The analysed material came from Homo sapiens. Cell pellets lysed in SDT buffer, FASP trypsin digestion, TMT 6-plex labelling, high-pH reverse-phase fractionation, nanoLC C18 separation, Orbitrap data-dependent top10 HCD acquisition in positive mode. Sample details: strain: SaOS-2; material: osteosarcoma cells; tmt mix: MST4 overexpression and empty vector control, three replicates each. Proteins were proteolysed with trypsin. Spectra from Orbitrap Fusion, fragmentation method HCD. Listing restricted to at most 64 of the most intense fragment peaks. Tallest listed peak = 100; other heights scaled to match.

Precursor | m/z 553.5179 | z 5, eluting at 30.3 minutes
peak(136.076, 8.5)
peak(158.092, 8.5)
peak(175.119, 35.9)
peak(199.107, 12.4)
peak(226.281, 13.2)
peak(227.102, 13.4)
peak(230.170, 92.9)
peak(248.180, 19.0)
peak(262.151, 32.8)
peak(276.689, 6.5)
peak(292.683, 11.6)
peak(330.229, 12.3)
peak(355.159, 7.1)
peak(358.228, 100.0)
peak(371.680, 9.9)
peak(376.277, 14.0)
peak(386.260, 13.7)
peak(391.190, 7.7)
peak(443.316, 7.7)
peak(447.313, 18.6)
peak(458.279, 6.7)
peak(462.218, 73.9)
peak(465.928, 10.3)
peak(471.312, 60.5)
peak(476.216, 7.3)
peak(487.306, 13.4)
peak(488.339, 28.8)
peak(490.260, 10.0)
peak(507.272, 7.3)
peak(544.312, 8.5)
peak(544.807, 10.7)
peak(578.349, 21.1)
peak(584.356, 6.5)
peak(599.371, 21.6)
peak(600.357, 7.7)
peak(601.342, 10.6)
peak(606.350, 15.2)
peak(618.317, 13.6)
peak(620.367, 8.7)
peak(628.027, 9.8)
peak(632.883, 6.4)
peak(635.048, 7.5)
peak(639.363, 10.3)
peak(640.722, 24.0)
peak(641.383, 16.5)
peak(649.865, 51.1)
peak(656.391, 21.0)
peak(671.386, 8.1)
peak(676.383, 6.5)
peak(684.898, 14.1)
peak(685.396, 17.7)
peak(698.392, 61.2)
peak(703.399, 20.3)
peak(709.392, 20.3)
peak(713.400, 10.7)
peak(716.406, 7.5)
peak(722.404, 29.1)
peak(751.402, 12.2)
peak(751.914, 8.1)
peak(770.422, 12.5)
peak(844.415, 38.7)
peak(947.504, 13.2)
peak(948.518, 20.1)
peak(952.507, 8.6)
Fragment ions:
158.092 y1-NH3
175.119 y1
199.107 int(PE-CO)
227.102 int(PE)
230.170 whole tag
262.151 y2
330.229 a1
355.159 int(PEQ)
358.228 b1
391.190 y3
443.316 a2
465.928 y10+++
471.312 b2
487.306 int(EK(tmt))
490.260 y4
584.356 int(PEK(tmt))
599.371 b3
601.342 y8++
618.317 y5
628.027 y12+++
639.363 b4-NH3
640.722 b11+++
641.383 int(GPEK(tmt))
649.865 y9++
656.391 b4
676.383 b8-NH3++
684.898 b8++
685.396 b8++ isotope
698.392 y10++
703.399 y14+++
713.400 int(PEK(tmt)E)
722.404 y15+++
844.415 y7
Ranking: {"(tmt)-QLQGPEK(tmt)EPPK(tmt)PEQVESR": "99%"}
Molecular formula: C113[13C]12H206N29[15N]3O37 | Calculated monoisotopic mass: 2762.5535 Da | Intensity explained: 65% | From protein: Perilipin-3 (PLIN3, O60664) | Protein's organism: Homo sapiens | Measured neutral mass: 2762.553 Da | Residues the ladder does not order: P5-E6, K7-E8, P12-E13